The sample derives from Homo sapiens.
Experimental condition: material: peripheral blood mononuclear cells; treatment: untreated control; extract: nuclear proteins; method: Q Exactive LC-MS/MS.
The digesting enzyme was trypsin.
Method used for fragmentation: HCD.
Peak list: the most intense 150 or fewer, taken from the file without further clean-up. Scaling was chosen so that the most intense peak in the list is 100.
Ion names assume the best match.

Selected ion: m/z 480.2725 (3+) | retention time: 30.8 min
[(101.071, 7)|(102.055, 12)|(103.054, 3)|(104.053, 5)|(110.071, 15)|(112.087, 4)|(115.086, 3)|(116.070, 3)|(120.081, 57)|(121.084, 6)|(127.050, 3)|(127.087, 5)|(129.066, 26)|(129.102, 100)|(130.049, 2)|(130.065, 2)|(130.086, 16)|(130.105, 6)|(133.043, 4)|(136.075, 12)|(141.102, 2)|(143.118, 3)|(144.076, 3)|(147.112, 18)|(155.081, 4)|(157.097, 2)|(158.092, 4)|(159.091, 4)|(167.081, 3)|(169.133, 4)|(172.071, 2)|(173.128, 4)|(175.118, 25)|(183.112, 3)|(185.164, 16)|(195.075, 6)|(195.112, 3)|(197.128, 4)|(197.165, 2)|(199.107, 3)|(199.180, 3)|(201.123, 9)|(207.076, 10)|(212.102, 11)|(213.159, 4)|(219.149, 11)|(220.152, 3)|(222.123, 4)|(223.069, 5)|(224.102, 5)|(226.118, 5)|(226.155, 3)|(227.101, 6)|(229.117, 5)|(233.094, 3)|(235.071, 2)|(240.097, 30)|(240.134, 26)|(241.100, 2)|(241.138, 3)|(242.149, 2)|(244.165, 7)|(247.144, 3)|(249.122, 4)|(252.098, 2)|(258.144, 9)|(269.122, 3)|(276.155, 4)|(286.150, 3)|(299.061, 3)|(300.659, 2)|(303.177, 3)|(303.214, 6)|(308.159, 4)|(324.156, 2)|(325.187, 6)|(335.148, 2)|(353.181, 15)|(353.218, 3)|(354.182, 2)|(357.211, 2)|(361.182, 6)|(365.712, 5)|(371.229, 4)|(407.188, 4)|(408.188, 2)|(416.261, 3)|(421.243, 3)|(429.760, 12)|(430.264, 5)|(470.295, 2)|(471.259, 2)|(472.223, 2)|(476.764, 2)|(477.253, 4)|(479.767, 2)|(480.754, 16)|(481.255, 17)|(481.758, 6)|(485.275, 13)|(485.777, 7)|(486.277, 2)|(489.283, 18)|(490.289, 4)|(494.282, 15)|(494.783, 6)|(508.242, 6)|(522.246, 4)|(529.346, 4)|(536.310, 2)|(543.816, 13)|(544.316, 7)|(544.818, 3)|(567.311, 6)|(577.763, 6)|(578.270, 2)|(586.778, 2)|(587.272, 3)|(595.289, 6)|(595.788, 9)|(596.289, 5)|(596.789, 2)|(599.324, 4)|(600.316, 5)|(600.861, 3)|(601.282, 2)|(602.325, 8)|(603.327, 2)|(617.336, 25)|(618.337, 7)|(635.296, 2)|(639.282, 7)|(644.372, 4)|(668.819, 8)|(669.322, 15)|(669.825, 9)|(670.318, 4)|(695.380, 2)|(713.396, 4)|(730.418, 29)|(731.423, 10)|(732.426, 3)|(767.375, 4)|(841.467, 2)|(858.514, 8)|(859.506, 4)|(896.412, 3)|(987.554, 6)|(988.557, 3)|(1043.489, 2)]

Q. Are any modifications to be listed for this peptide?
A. Yes, cyclisation to pyroglutamate on the N-terminus.

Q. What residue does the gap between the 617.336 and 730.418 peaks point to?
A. Gap: 113.082 | Match: leucine or isoleucine (L/I) | Residue mass: 113.084

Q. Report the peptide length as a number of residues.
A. Number of residues: 12.

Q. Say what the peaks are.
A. 147.112: y1 +K, 303.214: y2 +R, 617.336: y5 +QGE, 730.418: y6 +L, 365.712: y6++, 858.514: y7 +K, 429.760: y7++, 987.554: y8 +E, 494.282: y8++, 543.816: y9++ +V, 240.097: b2 +(pyro)-QQ, 353.181: b3 +L, 129.102: y1-H2O, 130.086: y1-NH3, 599.324: y5-H2O, 300.659: y5-NH3++, 713.396: y6-NH3, 421.243: y7-NH3++, 485.275: y8-H2O++, 223.069: b2-NH3, 212.102: a2, 325.187: a3, 353.218: internal EKL-H2O, 357.211: internal VEK, 371.229: internal EKL, 470.295: internal LVEK, 101.071: imm. Q, 102.055: imm. E, 112.087: imm. R-NH3, 241.100: b2 13C, 354.182: b3 13C, 430.264: y7++ 13C, 485.777: y8-H2O++ 13C, 486.277: y8-H2O++ 13C2, 494.783: y8++ 13C, 544.316: y9++ 13C, 544.818: y9++ 13C2, 618.337: y5 13C, 731.423: y6 13C, 732.426: y6 13C2, 988.557: y8 13C

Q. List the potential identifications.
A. (pyro)-QQLVEKLQGERK - high, 99%
Another precursor seems to contribute: NGPEFEKMTMEK (3+), giving 172.071: b2, 269.122: b3, 276.155: y2, 508.242: y4, 639.282: y5, 767.375: y6, 1043.489: y8